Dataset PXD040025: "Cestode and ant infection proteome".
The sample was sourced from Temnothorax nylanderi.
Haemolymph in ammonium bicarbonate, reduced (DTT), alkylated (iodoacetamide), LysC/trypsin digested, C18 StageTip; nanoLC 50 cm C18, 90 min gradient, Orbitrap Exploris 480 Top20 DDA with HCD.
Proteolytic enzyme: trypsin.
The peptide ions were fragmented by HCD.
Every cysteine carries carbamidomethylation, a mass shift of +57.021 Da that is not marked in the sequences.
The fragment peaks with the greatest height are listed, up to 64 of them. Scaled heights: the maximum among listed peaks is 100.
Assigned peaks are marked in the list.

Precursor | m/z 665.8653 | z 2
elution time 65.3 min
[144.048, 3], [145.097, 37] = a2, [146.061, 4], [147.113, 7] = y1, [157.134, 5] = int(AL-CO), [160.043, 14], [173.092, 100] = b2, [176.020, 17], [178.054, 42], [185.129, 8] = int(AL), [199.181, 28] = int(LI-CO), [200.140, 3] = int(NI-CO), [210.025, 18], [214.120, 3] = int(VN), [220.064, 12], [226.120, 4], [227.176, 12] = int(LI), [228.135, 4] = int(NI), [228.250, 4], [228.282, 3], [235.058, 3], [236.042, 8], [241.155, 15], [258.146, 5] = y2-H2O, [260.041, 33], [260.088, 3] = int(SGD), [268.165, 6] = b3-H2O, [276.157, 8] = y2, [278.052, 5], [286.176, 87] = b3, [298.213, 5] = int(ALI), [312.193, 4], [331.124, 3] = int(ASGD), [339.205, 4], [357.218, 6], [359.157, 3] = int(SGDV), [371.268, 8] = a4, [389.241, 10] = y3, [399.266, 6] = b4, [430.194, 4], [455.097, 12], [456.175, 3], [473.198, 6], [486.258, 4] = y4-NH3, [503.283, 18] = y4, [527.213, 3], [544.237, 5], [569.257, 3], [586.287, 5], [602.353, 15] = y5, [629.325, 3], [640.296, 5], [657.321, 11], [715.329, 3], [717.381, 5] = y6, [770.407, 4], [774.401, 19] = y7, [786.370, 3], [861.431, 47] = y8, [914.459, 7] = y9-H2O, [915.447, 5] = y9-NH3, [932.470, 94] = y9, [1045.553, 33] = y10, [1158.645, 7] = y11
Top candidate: TALIASGDVNIEK, very high, 99%
Mods: none
Elemental formula: C57H99N15O21
Backbone bonds with an ion: 11 of 12
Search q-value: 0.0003
Measured neutral mass: 1329.716 Da
Order taken from the database: T1-A2